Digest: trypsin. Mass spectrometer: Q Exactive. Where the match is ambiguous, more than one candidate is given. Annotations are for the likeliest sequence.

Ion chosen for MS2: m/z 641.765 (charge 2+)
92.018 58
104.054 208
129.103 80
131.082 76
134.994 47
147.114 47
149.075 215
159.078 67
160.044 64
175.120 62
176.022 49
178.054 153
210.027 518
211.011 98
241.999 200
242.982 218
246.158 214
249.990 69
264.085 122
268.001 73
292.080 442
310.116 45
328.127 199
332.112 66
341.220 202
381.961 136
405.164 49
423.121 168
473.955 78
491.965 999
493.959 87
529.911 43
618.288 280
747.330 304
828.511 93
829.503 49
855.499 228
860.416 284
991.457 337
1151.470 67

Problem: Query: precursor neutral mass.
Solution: Using (m/z − 1.00728) × 2, the mass is 1281.515 Da.

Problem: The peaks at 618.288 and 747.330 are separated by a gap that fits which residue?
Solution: The gap amounts to 129.042; the matching residue is glutamate (E) at residue mass 129.043.

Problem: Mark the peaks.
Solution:
imm. M: 104.05
y_1: 175.12
y_2: 246.16
a_2: 264.09
b_2: 292.08
C(cam)ML internal: 405.16
b_3: 423.12
y_6: 618.29
y_7: 747.33
y_8: 860.42
y_9: 991.46

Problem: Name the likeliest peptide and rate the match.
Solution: MC(cam)MLEGAEDAR
Probability correct: 0.99
Could also be: none

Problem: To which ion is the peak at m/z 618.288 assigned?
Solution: Ion: y_6. m/z: 618.288. Corresponds to the last 6 residues (GAEDAR), charge 1+.

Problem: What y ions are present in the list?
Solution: y1, y2, y6, y7, y8 and y9.

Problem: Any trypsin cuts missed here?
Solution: None were missed.

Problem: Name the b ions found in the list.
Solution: b2 and b3.